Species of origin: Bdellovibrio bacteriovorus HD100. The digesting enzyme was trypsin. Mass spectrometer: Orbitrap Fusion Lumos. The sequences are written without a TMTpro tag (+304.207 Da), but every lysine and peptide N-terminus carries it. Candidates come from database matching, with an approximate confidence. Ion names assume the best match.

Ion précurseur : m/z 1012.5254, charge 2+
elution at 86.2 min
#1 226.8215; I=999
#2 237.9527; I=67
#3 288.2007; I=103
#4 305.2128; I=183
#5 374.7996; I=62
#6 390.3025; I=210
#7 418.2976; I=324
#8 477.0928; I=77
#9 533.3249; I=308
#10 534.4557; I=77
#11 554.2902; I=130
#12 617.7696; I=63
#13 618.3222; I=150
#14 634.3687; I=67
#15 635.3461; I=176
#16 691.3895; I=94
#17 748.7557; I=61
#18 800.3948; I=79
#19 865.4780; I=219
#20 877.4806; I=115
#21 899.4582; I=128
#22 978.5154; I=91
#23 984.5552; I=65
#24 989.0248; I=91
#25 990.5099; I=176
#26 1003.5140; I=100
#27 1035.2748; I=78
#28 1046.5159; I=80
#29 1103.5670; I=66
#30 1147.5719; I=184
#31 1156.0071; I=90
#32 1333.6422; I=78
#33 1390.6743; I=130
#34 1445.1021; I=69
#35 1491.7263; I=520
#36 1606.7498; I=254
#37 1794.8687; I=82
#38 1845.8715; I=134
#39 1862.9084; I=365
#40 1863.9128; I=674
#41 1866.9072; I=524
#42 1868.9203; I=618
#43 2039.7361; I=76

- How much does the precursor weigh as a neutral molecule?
  In daltons, 2023.036, from (m/z − 1.00728) × 2.

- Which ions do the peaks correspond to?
  288.2007 y2 | 635.3461 y5 | 899.4582 y7 | 1046.5159 y8 | 1147.5719 y9 | 1333.6422 y10 | 1390.6743 y11 | 1491.7263 y12 | 1606.7498 y13 | 418.2976 b1 | 533.3249 b2 | 634.3687 b3 | 691.3895 b4 | 877.4806 b5 | 978.5154 b6 | 618.3222 y5-NH3 | 390.3025 a1 | 1003.5140 parent-H2O²⁺ | 305.2128 intact tag

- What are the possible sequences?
  IDTGWTFYTPYSIR (0.99)